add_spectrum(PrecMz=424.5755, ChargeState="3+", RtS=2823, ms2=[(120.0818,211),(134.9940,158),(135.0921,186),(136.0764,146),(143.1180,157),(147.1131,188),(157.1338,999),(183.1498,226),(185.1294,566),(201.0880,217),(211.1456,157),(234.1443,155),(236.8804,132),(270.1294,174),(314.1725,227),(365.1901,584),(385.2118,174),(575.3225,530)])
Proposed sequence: ALEAVVNPIMSK
Chance of being right: 0.99
Elemental formula: C56H98N14O17S
Precursor mass error: +7.2 ppm
Protein match: Heat shock cognate 70 kDa protein 1 (hspB, P36415)
Position in protein: 596-607
Order not shown by the fragments: A1-L2, V5-N7, P8-I9
Fragment matches:
| m/z | ion |
|---|---|
| 147.11 | y1 |
| 157.13 | a2 |
| 183.15 | int. PI-CO |
| 185.13 | b2 |
| 201.09 | int. EA |
| 211.15 | int. PI |
| 234.14 | y2 |
| 314.17 | b3 |
| 365.19 | y3 |
| 385.21 | b4 |
| 575.32 | y5 |

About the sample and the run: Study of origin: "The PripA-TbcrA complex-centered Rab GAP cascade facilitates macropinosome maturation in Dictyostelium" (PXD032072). Organism of origin: Dictyostelium discoideum. The study identifies the PripA-TbcrA complex acting as a Rab GAP cascade during macropinosome maturation in Dictyostelium. Proteins bound to PripA-GFP were pulled down with anti-GFP beads, separated by SDS-PAGE, and each lane was cut into three slices for LC-MS/MS. Protease: trypsin. MS/MS on Q Exactive, fragmentation by HCD.